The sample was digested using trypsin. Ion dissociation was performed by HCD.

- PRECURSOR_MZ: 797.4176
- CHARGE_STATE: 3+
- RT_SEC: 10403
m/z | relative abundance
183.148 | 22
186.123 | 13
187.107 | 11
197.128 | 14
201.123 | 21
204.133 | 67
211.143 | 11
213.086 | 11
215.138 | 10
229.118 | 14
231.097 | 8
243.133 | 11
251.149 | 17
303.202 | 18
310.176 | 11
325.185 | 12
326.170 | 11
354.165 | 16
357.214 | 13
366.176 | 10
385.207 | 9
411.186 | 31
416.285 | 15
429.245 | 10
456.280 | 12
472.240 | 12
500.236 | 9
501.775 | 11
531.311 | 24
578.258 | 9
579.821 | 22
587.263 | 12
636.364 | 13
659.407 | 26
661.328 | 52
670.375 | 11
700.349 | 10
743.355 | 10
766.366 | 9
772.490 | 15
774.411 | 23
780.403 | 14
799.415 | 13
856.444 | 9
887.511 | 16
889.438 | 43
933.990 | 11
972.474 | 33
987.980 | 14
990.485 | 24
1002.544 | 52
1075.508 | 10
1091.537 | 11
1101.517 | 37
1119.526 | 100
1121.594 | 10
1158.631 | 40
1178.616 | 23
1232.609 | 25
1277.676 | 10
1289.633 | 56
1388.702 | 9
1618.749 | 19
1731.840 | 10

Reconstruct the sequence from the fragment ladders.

At charge 3+, a precursor m/z of 797.4176 gives a neutral mass of 2389.231 Da.

y series, read from the C-terminus, starting from water plus a proton (19.018):
y2 204.133: +185.115 = possibly G + K
y3 303.202: +99.069 = V
y4 416.285: +113.083 = L/I
y5 531.311: +115.026 = D
y6 659.407: +128.096 = K
y7 772.490: +113.083 = L/I
y8 887.511: +115.021 = D
y9 1002.544: +115.033 = D
y? 1158.631: +156.087 = possibly R, or G + V
Delta mass, final y ion to intact peptide (MH+): 1231.61 = a gap, left open

The b series goes from the N-terminus, and its starting value is a proton (1.007):
b? 354.165: +353.158 = a gap, left open
b? 411.186: +57.021 = G
b? 661.328: +250.142 = possibly H + L/I
b? 774.411: +113.083 = L/I
b? 889.438: +115.027 = D
b? 990.485: +101.047 = T
b? 1119.526: +129.041 = E
b? 1232.609: +113.083 = L/I
b? 1289.633: +57.024 = G
b? 1388.702: +99.069 = V
b? 1618.749: +230.047 = maybe D + D
b? 1731.840: +113.091 = L/I

That gives (353.158 Da)G(250.142 Da)LDTELGVDDLKDLV(185.115 Da); these steps do not settle the rest. Mass does not tell L from I, so L stands for either.

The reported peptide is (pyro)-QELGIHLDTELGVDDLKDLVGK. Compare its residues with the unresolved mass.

353.158: (pyro)-QEL, 353.159 by calculation
250.142: IH, 250.143 by calculation
185.115: GK, 185.116 by calculation
Its calculated mass is 2389.238 Da, and the precursor gives 2389.231.

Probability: 99%
Peak identities: 1119.526 b10, 204.133 y2, 1289.633 b12, 1002.544 y9, 661.328 b6, 889.438 b8, 1158.631 y11, 1101.517 b10-H2O, 972.474 b9-H2O, 411.186 b4, 659.407 y6, 1232.609 b11, 531.311 y5, 990.485 b9, 774.411 b7, 579.821 y11++, 201.123 internal LD-CO, 1618.749 b15, 303.202 y3, 251.149 internal IH, 887.511 y8, 354.165 b3, 416.285 y4, 772.490 y7, 229.118 internal LD, 987.980 b18++, 186.123 y2-H2O, 357.214 internal DLK, 636.364 y12++, 456.280 internal KDLV, 472.240 internal DDLK, 213.086 a2, 501.775 y9++, 187.107 y2-NH3, 243.133 internal EL, 933.990 y17++, 1091.537 a10, 326.170 a3, 215.138 internal EL-CO, 366.176 internal HLD, 1731.840 b16, 743.355 b14-H2O++, 385.207 internal LGVD, 1388.702 b13, 231.097 internal TE